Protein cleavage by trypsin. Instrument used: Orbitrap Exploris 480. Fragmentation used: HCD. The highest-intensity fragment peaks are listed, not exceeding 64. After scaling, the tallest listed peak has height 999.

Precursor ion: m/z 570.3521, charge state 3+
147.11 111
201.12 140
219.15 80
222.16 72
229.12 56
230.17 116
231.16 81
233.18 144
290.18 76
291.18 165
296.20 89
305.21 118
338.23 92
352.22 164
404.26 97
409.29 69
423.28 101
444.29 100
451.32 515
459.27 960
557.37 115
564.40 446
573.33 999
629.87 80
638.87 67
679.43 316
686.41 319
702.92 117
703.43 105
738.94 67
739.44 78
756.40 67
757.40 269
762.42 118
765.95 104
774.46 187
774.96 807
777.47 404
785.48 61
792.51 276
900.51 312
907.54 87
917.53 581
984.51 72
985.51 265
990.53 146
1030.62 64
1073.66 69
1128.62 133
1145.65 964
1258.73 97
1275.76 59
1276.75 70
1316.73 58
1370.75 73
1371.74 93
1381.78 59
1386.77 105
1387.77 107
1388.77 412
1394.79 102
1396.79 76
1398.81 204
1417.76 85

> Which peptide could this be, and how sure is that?
(+304.21)-RLEVDIDIK(+304.21)
Certainty: 99%

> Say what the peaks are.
{"201.12": "internal-EV-28", "229.12": "internal-EV", "231.16": "b1^2", "305.21": "cleaved tag", "352.22": "b3^2", "451.32": "y1", "459.27": "b5^2", "557.37": "b2-17", "564.40": "y2", "573.33": "b7^2", "629.87": "b8^2", "679.43": "y3", "686.41": "b3-17", "785.48": "b4-17", "792.51": "y4", "900.51": "b5-17", "907.54": "y5", "917.53": "b5", "1030.62": "b6", "1128.62": "b7-17", "1145.65": "b7", "1258.73": "b8"}

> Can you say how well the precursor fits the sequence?
Theoretical m/z = 570.3533, thus error = -2.1 ppm.